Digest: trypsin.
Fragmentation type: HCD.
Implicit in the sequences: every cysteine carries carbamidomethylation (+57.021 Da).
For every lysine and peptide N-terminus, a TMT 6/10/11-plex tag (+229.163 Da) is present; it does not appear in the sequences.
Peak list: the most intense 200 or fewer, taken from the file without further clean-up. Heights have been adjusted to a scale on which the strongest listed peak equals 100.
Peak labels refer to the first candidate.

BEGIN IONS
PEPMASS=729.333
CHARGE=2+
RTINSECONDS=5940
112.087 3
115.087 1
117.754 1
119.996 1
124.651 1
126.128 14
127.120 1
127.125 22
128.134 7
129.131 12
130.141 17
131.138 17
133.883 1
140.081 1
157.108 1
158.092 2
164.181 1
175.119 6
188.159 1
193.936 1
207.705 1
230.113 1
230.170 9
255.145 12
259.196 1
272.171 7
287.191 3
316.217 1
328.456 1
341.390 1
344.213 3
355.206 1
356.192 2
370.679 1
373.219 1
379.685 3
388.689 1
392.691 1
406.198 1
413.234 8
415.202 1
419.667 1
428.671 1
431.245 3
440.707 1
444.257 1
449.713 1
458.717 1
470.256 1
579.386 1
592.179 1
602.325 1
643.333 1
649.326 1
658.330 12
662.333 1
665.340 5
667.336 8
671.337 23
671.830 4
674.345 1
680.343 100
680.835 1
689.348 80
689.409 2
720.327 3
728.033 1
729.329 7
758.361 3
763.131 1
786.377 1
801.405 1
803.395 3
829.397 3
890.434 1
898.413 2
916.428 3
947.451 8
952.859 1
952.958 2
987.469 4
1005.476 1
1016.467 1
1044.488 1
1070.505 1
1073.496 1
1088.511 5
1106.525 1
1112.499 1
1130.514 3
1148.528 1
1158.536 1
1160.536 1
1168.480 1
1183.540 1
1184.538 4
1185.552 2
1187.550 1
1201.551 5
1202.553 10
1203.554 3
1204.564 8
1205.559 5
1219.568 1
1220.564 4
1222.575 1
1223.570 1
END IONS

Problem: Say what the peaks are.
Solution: 112.087 imm R-NH3 | 126.128 reporter | 127.120 reporter | 127.125 reporter | 128.134 reporter | 129.131 reporter | 130.141 reporter | 131.138 reporter | 157.108 y1-H2O | 158.092 y1-NH3 | 175.119 y1 | 230.113 ASA internal | 230.170 cleaved tag | 255.145 y2-NH3 | 259.196 a1 | 272.171 y2 | 287.191 b1 | 316.217 a2 | 344.213 b2 | 355.206 y3-H2O | 356.192 y3-NH3 | 373.219 y3 | 413.234 b3-H3PO4 | 444.257 y4 | 470.256 b4-H3PO4 | 602.325 y6 | 671.337 b6-H3PO4 | 680.343 parent-H3PO4 2+ | 720.327 parent-H2O 2+ | 729.329 parent 2+ | 758.361 b7-H3PO4 | 786.377 y8-NH3 | 803.395 y8 | 829.397 b8-H3PO4 | 890.434 y9 | 916.428 b9-H3PO4 | 947.451 y10 | 987.469 b10-H3PO4 | 1016.467 y11-H3PO4 | 1073.496 y12-H3PO4 | 1088.511 b11-H3PO4 | 1168.480 b11-H2O

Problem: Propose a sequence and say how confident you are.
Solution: GGS[Phospho]GSNSASATPR
Estimated probability: 0.98

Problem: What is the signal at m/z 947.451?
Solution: That peak, m/z 947.451, is y10: the last 10 residues (GSNSASATPR), charge 1+.

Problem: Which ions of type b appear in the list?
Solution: b1 and b2.